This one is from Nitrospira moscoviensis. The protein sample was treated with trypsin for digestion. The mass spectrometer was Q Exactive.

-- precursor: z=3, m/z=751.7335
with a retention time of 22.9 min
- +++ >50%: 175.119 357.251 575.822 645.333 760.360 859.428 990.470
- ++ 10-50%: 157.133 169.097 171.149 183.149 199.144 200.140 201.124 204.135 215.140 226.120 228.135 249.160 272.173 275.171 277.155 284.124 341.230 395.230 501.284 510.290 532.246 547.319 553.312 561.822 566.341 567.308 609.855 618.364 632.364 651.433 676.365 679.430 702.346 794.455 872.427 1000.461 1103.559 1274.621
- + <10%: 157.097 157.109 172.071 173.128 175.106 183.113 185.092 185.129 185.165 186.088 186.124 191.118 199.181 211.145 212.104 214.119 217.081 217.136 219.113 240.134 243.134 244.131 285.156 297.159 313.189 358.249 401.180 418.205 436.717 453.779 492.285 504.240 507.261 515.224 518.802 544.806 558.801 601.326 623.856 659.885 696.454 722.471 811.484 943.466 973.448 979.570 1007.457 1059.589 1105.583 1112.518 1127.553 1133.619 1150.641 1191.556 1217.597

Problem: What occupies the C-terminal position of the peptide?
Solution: Residue: arginine (R).

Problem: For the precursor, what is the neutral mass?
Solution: That works out to 2252.179 Da: (m/z − 1.00728) × 3.

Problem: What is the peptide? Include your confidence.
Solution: ALRPQIDK[+57.0215]GNIMVDLNNER [90%]

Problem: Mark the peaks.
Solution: {"859.428": "y7", "990.470": "y8", "645.333": "y5", "575.822": "b10²⁺", "760.360": "y6", "175.119": "y1", "794.455": "b7", "341.230": "b3", "1103.559": "y9", "567.308": "b10-NH3²⁺", "632.364": "b11²⁺", "226.120": "internal PQ", "532.246": "y4", "679.430": "b6", "651.433": "a6", "1274.621": "y11", "157.133": "a2", "566.341": "b5", "228.135": "internal NI", "200.140": "internal NI-CO", "510.290": "b9-NH3²⁺", "1217.597": "y10", "518.802": "b9²⁺", "623.856": "b11-NH3²⁺", "973.448": "y8-NH3", "418.205": "y3", "401.180": "y3-NH3", "1150.641": "b10", "1133.619": "b10-NH3", "172.071": "internal GN", "979.570": "b8", "515.224": "y4-NH3", "185.129": "b2", "157.109": "y1-H2O", "285.156": "internal GNI"}

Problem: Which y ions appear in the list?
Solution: y1, y3, y4, y5, y6, y7, y8, y9, y10 and y11.